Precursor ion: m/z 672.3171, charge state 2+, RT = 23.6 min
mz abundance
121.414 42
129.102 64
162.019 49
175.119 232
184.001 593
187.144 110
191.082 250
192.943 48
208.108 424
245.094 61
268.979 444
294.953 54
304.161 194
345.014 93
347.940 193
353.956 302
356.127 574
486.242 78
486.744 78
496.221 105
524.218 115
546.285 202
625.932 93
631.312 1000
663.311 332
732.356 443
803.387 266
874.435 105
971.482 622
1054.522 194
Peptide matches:
1) QPM[Oxidation]PAAGELEER: 0.99
Molecular formula: C55H90N16O21S
Calculated mass: 1342.6187 Da
Precursor mass error: +0.7 ppm
Intensity explained: 53%
Backbone bonds with an ion: 7 of 11
Source protein: Formin-like protein 1 (FMNL1, O95466)
Organism: Homo sapiens
Neutral mass: 1342.620 Da
Residues the ladder does not order: Q1-M3, G7-E8, L9-E10
Labelled peaks:
175.119: y1
208.108: b2-18
245.094: int PM[Oxidation]
304.161: y2
356.127: b3-17
486.242: y9^2
486.744: y9^2 isotope
524.218: b5-17
546.285: y4
663.311: p-18^2
732.356: y6
803.387: y7
874.435: y8
971.482: y9
1054.522: y10-64

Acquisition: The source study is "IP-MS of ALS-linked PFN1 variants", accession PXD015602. The material is from Homo sapiens. Digestion was done with trypsin. Spectra from Q Exactive, fragmentation method HCD.